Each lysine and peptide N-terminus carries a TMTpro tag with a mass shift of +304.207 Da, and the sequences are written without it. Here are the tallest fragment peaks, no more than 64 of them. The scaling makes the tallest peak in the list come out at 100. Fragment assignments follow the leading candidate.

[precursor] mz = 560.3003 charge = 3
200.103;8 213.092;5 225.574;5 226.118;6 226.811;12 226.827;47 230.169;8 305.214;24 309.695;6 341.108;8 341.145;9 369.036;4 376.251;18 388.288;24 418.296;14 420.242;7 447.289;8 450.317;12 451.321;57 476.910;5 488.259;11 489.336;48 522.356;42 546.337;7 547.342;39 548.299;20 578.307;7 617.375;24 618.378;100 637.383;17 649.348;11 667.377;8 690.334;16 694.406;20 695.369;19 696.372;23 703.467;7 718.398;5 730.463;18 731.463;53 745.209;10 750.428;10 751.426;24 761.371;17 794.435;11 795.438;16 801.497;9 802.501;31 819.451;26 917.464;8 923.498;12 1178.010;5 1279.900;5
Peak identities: 488.259 -> y(5); 690.334 -> y(7) +MA; 761.371 -> y(8) +A; 917.464 -> y(10) +GV; 420.242 -> b(1) +D; 578.307 -> b(3) +GT; 649.348 -> b(4) +A; 819.451 -> b(6) +LG; 305.214 -> cleaved tag
First choice: DGTALGVAMANAAGR, probability 90%
Modified residues: only the fixed ones
Formula: C63[13C]7H120N20[15N]2O23S
Theoretical neutral mass: 1677.8793 Da
Backbone bonds with an ion: 8 of 14
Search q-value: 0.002
From protein: VWFA domain-containing protein (batA, Q6MJI3)
Residues: 169-183
Organism: Bdellovibrio bacteriovorus
Precursor neutral mass: 1677.879 Da
Order not shown by the fragments: G2-T3, M9-A10, N11-R15
Probable second peptide in the scan: LEALAQGGDAK [z=3] - 451.321 -> y(1); 522.356 -> y(2); 547.342 -> b(2); 618.378 -> b(3); 637.383 -> y(3); 694.406 -> y(4); 731.463 -> b(4); 751.426 -> y(5); 802.501 -> b(5)

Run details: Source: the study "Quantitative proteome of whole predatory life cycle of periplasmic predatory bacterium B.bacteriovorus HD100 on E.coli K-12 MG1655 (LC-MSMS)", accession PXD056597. The sample derives from Bdellovibrio bacteriovorus HD100. The protease here was trypsin. Recorded on Orbitrap Fusion Lumos.